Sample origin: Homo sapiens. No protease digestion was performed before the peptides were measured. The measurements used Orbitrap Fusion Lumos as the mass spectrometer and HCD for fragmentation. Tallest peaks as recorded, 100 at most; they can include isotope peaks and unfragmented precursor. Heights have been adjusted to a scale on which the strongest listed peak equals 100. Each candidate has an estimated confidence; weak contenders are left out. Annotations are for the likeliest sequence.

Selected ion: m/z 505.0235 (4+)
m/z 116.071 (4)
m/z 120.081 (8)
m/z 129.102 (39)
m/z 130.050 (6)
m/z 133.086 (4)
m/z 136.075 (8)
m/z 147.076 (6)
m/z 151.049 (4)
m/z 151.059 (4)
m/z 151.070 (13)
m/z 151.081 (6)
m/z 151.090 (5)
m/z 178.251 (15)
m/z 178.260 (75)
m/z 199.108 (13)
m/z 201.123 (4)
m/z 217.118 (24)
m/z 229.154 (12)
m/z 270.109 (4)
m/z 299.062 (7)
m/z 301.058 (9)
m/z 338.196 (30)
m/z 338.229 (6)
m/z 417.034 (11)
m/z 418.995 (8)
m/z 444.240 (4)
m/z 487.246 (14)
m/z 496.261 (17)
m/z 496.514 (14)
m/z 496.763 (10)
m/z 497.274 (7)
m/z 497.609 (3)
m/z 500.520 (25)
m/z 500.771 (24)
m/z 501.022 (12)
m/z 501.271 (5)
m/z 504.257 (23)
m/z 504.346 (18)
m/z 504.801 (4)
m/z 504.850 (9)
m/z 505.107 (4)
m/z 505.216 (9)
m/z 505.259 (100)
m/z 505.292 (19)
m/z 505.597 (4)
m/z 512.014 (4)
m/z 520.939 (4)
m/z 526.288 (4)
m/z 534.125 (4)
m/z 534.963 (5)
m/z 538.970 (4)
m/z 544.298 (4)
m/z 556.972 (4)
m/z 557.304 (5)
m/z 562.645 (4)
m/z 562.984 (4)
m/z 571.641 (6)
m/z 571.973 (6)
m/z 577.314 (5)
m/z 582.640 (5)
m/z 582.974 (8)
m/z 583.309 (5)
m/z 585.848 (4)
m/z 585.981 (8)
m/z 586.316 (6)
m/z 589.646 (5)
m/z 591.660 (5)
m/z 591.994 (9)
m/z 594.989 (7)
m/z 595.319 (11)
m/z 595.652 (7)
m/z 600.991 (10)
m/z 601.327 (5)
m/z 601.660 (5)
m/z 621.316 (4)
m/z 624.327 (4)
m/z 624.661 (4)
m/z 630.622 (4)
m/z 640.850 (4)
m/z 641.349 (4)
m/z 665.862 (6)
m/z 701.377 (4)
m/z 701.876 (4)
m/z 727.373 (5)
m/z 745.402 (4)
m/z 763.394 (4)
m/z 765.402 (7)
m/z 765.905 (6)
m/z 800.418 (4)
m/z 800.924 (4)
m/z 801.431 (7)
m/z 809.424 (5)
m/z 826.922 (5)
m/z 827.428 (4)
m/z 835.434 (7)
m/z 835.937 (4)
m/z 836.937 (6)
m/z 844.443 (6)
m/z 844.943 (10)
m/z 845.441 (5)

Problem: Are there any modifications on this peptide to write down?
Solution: No.

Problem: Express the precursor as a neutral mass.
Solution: M = (m/z − 1.00728) × 4 = 2016.065 Da.

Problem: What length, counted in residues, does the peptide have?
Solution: It contains 19 residues.

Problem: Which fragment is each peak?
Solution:
  217.12 y2
  497.27 b5
  444.24 b8 2+
  544.30 b10 2+
  665.86 b12 2+
  701.38 b13 2+
  765.40 b14 2+
  577.31 b16 3+
  600.99 b17 3+
  199.11 y2-H2O
  801.43 y15-H2O 2+
  133.09 b3-H2O 2+
  500.52 p-H2O 4+
  500.77 p-NH3 4+
  270.11 int. GPD
  136.08 immonium Y
  501.02 p-NH3 4+ iso1
  501.27 p-NH3 4+ iso2
  601.33 b17 3+ iso1
  601.66 b17 3+ iso2
  701.88 b13 2+ iso1
  765.91 b14 2+ iso1

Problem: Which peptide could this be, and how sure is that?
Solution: KGPDVAYRVTKDAQLSAPT
How sure: near certain, 99%
Close rivals: none